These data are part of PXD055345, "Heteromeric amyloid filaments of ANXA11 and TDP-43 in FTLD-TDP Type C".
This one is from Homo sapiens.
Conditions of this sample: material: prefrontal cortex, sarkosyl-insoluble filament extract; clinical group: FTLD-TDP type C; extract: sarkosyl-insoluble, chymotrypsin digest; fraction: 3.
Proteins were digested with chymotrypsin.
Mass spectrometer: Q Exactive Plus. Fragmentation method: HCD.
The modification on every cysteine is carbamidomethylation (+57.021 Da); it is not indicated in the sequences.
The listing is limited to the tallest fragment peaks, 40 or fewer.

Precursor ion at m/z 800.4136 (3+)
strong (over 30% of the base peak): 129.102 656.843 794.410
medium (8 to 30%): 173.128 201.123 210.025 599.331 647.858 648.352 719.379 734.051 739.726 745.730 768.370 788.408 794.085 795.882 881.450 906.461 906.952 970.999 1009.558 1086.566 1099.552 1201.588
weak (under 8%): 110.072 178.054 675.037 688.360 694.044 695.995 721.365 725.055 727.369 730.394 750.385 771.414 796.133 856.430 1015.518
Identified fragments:
y6: 730.394
y9: 1086.566
y10: 1201.588
b10(2+): 599.331
b11(2+): 656.843
b12(2+): 721.365
precursor-H2O(3+): 794.085
precursor-NH3(3+): 794.410
imm H: 110.072
Leading candidate: NVRSMPIRKDDEVQVVRGHY picked at isotope +1
Assignment confidence: doubtful, 20%
Could also be: NVRSMPIRKDDEVQ[Deamidated]VVRGHY (doubtful, 15%)
Measured neutral mass: 2398.219 Da (M+1 peak)